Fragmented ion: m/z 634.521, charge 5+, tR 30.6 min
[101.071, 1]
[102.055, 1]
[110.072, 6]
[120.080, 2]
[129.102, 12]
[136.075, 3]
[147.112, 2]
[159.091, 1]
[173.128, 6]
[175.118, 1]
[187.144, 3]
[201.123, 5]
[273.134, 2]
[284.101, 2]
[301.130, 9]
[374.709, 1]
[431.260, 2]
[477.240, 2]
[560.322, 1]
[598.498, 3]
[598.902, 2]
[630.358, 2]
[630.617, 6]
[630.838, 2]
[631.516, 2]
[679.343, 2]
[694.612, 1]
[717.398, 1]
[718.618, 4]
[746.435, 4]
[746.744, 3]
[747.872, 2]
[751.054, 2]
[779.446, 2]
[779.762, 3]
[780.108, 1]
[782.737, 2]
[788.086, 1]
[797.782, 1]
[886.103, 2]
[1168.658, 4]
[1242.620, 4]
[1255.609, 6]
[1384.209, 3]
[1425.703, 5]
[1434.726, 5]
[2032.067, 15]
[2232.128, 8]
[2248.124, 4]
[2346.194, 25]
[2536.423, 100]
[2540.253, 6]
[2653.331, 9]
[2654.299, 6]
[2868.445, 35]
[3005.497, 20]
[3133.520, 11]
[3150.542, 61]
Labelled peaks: 101.071 [imm. Q], 102.055 [imm. E], 110.072 [imm. H], 136.075 [imm. Y], 175.118 [y1], 273.134 [a2], 301.130 [b2], 477.240 [y4], 782.737 [y20 3+], 1384.209 [y24 2+], 1425.703 [y25-H2O 2+], 1434.726 [y25 2+], 2032.067 [y17], 2232.128 [y19], 2346.194 [y20], 2540.253 [y22], 2654.299 [y23], 2868.445 [y25], 3005.497 [y26]
Matches:
- YHTINGHNAEVRKALSRQEMQEVQSSR (confidence 90%)
Elemental formula: C131H214N46O44S
Calculated mass: 3167.5643 Da
Bond coverage: 10 of 26
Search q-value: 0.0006
Source protein: Heterogeneous nuclear ribonucleoproteins A2/B1 (Hnrnpa2b1, O88569)
Protein positions: 174-200
Species: Mus musculus

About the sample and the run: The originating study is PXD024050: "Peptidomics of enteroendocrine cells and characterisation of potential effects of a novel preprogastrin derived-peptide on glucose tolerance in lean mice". The sample analysed here came from Mus musculus. The digesting enzyme was trypsin. Source instrument: Q Exactive.